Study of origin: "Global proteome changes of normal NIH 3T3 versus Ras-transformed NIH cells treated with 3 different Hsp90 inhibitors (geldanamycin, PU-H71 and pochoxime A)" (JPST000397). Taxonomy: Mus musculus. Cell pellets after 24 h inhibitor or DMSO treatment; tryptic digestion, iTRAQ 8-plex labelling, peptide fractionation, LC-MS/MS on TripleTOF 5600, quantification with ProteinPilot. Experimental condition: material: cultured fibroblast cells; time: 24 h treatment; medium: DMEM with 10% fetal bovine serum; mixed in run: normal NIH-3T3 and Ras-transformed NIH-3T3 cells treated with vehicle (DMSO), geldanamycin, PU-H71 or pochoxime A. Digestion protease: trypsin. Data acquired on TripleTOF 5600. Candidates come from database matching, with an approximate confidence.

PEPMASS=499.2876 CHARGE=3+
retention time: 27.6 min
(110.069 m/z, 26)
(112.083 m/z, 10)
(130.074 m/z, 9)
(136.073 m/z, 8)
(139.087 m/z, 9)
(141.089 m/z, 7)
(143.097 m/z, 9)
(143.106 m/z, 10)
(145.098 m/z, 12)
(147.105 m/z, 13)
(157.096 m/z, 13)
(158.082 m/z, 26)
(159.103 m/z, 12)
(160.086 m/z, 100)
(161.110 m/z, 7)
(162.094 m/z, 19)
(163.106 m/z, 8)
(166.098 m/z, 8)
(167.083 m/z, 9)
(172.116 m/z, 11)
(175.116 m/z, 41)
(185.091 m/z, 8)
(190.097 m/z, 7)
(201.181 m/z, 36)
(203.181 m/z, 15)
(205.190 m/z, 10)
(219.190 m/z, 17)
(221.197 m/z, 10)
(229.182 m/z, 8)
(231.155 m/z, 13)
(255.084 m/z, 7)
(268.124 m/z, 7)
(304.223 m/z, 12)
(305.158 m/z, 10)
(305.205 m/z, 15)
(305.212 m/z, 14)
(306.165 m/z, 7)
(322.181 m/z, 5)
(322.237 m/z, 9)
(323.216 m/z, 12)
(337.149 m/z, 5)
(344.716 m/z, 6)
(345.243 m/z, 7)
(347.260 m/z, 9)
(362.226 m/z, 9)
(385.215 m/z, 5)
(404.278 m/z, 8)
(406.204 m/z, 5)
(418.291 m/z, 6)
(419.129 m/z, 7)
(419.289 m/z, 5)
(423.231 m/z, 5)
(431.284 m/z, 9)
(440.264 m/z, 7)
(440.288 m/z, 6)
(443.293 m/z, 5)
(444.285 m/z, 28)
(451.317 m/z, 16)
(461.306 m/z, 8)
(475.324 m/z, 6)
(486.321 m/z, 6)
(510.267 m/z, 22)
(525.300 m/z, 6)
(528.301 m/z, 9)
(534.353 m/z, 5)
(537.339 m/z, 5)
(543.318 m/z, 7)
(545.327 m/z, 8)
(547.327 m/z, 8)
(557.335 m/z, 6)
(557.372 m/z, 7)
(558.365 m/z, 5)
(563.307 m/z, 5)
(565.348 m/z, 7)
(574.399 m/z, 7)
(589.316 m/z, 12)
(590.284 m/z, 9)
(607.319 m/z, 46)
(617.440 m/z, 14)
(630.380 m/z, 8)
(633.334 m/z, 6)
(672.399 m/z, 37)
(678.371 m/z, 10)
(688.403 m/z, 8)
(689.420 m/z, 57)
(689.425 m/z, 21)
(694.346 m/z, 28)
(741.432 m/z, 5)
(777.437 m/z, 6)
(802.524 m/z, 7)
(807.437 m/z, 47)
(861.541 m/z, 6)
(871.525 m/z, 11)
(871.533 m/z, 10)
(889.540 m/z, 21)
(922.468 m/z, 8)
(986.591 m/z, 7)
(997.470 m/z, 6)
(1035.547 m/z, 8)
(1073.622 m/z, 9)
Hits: {"[+304.2054]-RIDISPSTFR": "99%"}
Calculated mass: 1494.8461 Da; Intensity explained: 31%; Cleavages seen: 8 of 9; Source protein: Thyroid hormone receptor-associated protein 3 (Thrap3, Q569Z6); Protein's organism: Mus musculus; Measured neutral mass: 1494.841 Da; Order not shown by the fragments: T8-F9
Peak assignments: y7 807.437, y5 607.319, y1 175.116, b3-17 672.399, y6 694.346, y4 510.267, b5 889.540, b3 689.425, whole tag 305.212, y5-18 589.316, y2-17 305.158, b5-18 871.533, b7 1073.622, b7-18^2+ 528.301, y5-17 590.284, y9 1035.547, y8 922.468, b1 461.306, b6 986.591, b2 574.399, b2-17 557.372, a5 861.541, y3 423.231, y3-17 406.204